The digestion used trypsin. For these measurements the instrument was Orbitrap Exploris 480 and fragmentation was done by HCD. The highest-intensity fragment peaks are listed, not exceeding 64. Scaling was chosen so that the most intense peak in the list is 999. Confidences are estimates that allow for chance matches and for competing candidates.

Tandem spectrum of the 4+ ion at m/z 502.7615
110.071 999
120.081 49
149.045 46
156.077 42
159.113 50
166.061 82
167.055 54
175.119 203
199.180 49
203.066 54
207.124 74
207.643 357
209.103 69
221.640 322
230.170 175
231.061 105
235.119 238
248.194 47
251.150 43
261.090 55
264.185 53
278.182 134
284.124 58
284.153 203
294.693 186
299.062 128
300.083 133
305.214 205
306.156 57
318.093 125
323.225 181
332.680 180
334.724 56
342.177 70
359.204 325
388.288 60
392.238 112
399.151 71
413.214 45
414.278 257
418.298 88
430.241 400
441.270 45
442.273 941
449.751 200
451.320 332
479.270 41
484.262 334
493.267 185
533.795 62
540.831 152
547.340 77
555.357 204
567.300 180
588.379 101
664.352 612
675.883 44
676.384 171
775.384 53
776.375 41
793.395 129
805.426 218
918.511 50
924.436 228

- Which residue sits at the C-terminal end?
  R (arginine).

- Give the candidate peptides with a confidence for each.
  [+304.2071]-HLLDDSVMEPHAPSR
Reliability: 0.99

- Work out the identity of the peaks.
  - 110.071: Imm-H
- 442.273: b_1
- 664.352: y_6
- 430.241: y_4
- 484.262: b_6-H2O^2
- 359.204: y_3
- 221.640: b_1^2
- 414.278: a_1
- 235.119: int PH
- 924.436: y_8
- 305.214: intact tag
- 555.357: b_2
- 175.119: y_1
- 284.153: y_5^2
- 449.751: b_5^2
- 493.267: b_6^2
- 567.300: y_5
- 332.680: y_6^2
- 278.182: b_2^2
- 300.083: int DDS-H2O
- 793.395: y_7
- 318.093: int DDS
- 392.238: b_4^2
- 231.061: int DD
- 207.124: int PH-CO
- 342.177: y_3-NH3
- 209.103: int HA
- 533.795: b_7-H2O^2
- 306.156: int PHA
- 334.724: b_3^2
- 261.090: int ME
- 203.066: int DS
- 775.384: y_7-H2O
- 413.214: y_4-NH3
- 776.375: y_7-NH3

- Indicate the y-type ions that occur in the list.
  y1, y3, y4, y5, y6, y7 and y8.

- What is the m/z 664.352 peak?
  m/z 664.352: y_6, the last 6 residues (PHAPSR), charge 1+.

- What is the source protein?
  Ras-specific guanine nucleotide-releasing factor RalGPS2 (RALGPS2, Q86X27), residues 369 to 383.

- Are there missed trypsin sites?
  No missed sites.